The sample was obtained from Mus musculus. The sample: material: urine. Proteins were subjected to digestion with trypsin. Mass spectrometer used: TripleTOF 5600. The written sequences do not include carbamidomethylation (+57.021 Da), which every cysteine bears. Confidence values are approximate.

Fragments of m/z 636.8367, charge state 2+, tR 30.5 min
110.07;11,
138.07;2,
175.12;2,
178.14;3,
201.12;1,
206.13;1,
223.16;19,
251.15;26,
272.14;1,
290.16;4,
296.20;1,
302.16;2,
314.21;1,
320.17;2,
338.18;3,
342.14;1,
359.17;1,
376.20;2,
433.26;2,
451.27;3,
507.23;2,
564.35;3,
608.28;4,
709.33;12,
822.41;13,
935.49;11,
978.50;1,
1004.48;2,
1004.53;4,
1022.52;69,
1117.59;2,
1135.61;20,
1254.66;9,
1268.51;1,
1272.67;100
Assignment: HLSLLTTMSNR 0.99
Chemical formula: C53H93N17O17S
Error: -5.3 ppm
Backbone bonds with an ion: 9 of 10
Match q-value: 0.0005
Protein: Vitamin D-binding protein (Gc, P21614)
Protein's organism: Mus musculus
Precursor neutral mass: 1271.659 Da
Identified fragments: 110.07: Imm-H, 175.12: y(1), 201.12: internal LS, 223.16: a(2), 251.15: b(2), 272.14: y(2)-17, 296.20: internal LSL-18, 314.21: internal LSL, 320.17: b(3)-18, 338.18: b(3), 359.17: y(3)-17, 376.20: y(3), 433.26: b(4)-18, 451.27: b(4), 507.23: y(4), 564.35: b(5), 608.28: y(5), 709.33: y(6), 822.41: y(7), 935.49: y(8), 1004.53: y(9)-18, 1022.52: y(9), 1117.59: y(10)-18, 1135.61: y(10), 1272.67: p